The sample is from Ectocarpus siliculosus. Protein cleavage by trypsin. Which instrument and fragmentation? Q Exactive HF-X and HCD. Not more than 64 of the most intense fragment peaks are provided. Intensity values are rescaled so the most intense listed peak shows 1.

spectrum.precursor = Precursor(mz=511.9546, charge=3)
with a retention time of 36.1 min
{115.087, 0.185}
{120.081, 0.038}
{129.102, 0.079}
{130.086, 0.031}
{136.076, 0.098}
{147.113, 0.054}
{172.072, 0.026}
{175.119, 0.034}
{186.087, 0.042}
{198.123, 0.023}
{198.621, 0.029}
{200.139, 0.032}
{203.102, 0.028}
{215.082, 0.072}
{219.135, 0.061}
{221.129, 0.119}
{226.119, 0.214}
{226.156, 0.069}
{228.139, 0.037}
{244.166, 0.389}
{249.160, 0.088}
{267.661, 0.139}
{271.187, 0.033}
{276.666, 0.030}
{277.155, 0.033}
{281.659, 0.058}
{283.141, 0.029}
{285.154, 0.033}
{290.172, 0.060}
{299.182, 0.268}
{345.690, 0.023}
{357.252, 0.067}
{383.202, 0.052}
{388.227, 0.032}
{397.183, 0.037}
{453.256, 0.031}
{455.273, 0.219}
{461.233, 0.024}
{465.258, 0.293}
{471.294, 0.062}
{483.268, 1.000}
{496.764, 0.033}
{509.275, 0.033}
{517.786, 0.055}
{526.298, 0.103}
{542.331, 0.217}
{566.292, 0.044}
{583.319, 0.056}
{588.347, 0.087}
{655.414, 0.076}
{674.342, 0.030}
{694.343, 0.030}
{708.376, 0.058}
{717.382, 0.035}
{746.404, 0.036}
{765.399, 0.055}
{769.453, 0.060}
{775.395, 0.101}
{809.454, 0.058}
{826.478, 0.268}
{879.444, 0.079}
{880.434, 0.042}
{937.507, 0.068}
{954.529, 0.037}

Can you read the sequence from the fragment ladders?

The precursor ion (m/z 511.9546, charge 3+) has a neutral mass of 1532.842 Da.

y ladder from the C-terminus, baseline water + proton = 19.018:
y1 147.113: +128.095 = K
y2 244.166: +97.053 = P
y3 357.252: +113.086 = L/I
y4 471.294: +114.042 = N
y5 542.331: +71.037 = A
y6 655.414: +113.083 = L/I
y7 769.453: +114.039 = N
y8 826.478: +57.025 = G
y9 954.529: +128.051 = Q
Last y ion to whole peptide (MH+): 579.32 = an unresolved gap

The b ladder begins at 1.007 (a proton) and is read from the N-terminus:
b 299.182: +298.175 = an unresolved gap
b 483.268: +184.086 = a gap consistent with P + S
b 708.376: +225.108 = a gap consistent with P + Q
b 765.399: +57.023 = G
b 879.444: +114.045 = N

The complement of y 954.529 lies 97.06 from b 483.268: P

From these steps alone: [298.175 Da][184.086 Da]PQGNLANLPK. Any L could be I.

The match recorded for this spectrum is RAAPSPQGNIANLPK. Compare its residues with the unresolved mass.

298.175: RAA, 298.175 by calculation
184.086: PS, 184.085 by calculation
The whole peptide comes to 1532.842 Da, against 1532.842 measured.

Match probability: 99%
Peak annotations:
mz,ion
483.268,b5
244.166,y2
465.258,b5-H2O
826.478,y8
299.182,b3
455.273,a5
542.331,y5
226.119,PQ internal
526.298,y10^2+
129.102,y1-H2O
879.444,b9
655.414,y6
226.156,y2-H2O
937.507,y9-NH3
357.252,y3
471.294,y4
769.453,y7
809.454,y8-NH3
708.376,b7
281.659,b6-H2O^2+
517.786,y10-NH3^2+
765.399,b8
147.113,y1
383.202,b8^2+
186.087,QG internal
397.183,PQGN internal
954.529,y9
496.764,b10^2+
271.187,a3
285.154,GNI internal
130.086,y1-NH3
283.141,PQG internal
198.621,b4^2+
172.072,GN internal
345.690,b7-H2O^2+
198.123,PQ-CO internal